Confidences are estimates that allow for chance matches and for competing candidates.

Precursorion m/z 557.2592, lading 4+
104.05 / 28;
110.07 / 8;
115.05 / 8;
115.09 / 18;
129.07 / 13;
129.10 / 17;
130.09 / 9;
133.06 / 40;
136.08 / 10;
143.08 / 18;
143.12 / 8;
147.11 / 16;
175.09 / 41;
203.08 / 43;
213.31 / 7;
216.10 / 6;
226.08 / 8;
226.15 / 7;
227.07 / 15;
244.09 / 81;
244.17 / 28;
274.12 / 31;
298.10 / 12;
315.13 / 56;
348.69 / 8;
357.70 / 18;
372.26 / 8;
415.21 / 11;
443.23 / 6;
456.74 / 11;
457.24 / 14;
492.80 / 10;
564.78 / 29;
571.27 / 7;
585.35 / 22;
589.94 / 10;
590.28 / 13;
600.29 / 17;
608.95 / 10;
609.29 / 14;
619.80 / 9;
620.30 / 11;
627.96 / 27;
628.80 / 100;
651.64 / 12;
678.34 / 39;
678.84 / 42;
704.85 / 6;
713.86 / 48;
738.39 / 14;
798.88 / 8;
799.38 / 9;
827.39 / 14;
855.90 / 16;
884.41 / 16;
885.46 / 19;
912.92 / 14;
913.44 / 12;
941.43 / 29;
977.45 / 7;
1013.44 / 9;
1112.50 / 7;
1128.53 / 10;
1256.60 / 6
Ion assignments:
ion	m/z
y1 +K	147.11
y2 +P	244.17
y6	585.35
y7 2+ +E	357.70
y8 2+ +N(+0.98)	415.21
y16 2+	798.88
y17 2+ +G	827.39
y18 2+ +G	855.90
y19 2+ +G	884.41
y19 3+	589.94
y20 2+ +G	912.92
y20 3+	608.95
y21 2+ +G	941.43
y21 3+	627.96
y22 3+ +A	651.64
b2 +MA	203.08
b3 +A	274.12
y1-H2O	129.10
y1-NH3	130.09
y2-H2O	226.15
y7-H2O 2+	348.69
a2	175.09
int(EGG-H2O)	226.08
int(EGG)	244.09
imm(M)	104.05
imm(Y)	136.08
y19 3+ isotope	590.28
y20 3+ isotope	609.29
y16 2+ isotope	799.38
Sequence: MAAAGGGGGGGRYYGGGN(+0.98)EGGRAPK (speculative)

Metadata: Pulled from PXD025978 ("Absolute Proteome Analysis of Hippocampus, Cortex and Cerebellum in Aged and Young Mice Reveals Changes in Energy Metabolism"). The sample was sourced from Mus musculus. Sample details: strain: C57BL/10J; extract: SDS lysate, MED FASP LysC and trypsin digest. Enzyme used for proteolysis: trypsin. Instrument used: Q Exactive HF. Fragmentation used: HCD.